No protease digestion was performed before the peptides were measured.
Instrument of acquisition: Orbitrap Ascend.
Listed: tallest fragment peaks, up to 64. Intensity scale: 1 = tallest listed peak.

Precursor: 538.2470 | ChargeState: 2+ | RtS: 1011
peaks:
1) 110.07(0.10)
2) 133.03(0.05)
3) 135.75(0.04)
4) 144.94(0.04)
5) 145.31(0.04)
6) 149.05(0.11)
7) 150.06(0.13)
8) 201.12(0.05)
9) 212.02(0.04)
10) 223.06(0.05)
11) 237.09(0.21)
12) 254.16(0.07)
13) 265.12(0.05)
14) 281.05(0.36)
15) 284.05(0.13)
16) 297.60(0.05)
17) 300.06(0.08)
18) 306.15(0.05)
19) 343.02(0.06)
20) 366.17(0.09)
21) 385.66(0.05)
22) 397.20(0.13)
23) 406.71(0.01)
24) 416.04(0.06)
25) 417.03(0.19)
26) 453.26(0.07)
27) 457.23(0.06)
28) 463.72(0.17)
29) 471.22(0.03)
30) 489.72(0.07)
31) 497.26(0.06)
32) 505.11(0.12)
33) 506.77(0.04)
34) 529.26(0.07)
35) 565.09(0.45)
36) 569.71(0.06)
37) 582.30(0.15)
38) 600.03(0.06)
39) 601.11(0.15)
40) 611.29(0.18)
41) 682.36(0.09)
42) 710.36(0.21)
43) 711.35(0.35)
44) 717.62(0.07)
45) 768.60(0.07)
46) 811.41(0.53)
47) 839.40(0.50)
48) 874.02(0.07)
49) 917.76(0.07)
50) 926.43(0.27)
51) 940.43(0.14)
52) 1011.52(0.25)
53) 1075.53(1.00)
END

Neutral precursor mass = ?
1074.479 Da. Working: subtract the proton mass 1.00728 from the m/z, then multiply by 2.

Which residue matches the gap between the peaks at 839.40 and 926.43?
Gap of 87.03 observed, consistent with residue mass 87.03 for serine (S).

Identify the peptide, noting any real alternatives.
RPAQEEQSM
Confidence in the match: 99%
Runners-up: none in contention

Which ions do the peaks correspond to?
y1 = 150.06, y2 = 237.09, b2 = 254.16, b4 = 453.26, b5 = 582.30, b6 = 711.35, b7 = 839.40, b8 = 926.43, b8^2 = 463.72, a7 = 811.41

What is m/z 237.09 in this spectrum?
Peak at m/z 237.09, assigned y2: the last 2 residues (SM), charge 1+.

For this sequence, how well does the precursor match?
The calculated value is m/z 538.2455, and the resulting error is +2.8 ppm.

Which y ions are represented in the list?
y1 and y2.

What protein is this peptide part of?
Protein cramped-like (CRAMP1, Q96RY5), residues 758 to 766.